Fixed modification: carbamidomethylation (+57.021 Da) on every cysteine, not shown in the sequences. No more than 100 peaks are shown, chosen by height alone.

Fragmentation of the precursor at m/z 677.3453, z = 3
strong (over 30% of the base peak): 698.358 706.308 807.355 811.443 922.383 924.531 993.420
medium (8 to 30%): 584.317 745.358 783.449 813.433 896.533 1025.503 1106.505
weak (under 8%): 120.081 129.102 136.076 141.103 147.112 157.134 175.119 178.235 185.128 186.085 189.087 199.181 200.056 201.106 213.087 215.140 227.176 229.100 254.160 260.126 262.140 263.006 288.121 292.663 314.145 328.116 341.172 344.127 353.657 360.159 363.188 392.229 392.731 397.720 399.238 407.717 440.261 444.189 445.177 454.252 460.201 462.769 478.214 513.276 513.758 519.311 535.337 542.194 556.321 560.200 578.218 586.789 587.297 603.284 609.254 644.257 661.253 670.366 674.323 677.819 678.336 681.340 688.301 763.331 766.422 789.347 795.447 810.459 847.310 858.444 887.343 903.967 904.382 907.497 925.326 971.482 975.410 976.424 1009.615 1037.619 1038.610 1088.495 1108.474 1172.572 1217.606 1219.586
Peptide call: RIENANILIAN(deam)TPMDTDK, 50%; RLENANILIAN(deam)TPMDTDK, 50%
These differ only by I and L, which have the same mass.
Fragment assignments, assuming the first: 129.102: y1-H2O; 147.112: y1; 157.134: int(IA-CO); 185.128: int(IA); 199.181: int(IL-CO); 201.106: int(PM-CO); 227.176: int(IL); 229.100: int(PM); 262.140: y2; 288.121: int(AN(deam)T); 292.663: b5 2+; 341.172: b6-NH3 2+; 344.127: int(PMD); 353.657: y6 2+; 363.188: y3; 399.238: b3; 445.177: int(N(deam)TPM); 454.252: b8-NH3 2+; 460.201: y4-H2O; 462.769: b8 2+; 478.214: y4; 513.276: b4; 519.311: b9 2+; 556.321: a5; 560.200: int(PMDTD); 584.317: b5; 609.254: y5; 670.366: a6; 681.340: b6-NH3; 688.301: y6-H2O; 698.358: b6; 706.308: y6; 783.449: a7; 789.347: y7-H2O; 807.355: y7; 811.443: b7; 896.533: a8; 904.382: y8-H2O; 907.497: b8-NH3; 922.383: y8; 924.531: b8; 975.410: y9-H2O; 993.420: y9; 1009.615: a9; 1037.619: b9; 1088.495: y10-H2O; 1106.505: y10; 1219.586: y11

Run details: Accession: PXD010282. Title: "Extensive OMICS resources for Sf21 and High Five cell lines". Species in the dataset: Spodoptera frugiperda and Trichoplusia ni. The sample: strain: High Five; material: cells; extract: tryptic peptides, high pH reversed-phase prefractionated; method: MaxQuant Andromeda peak list, HCD FTMS. The proteins had been digested by trypsin. Charge deconvolution was applied to those fragments whose charge was readable.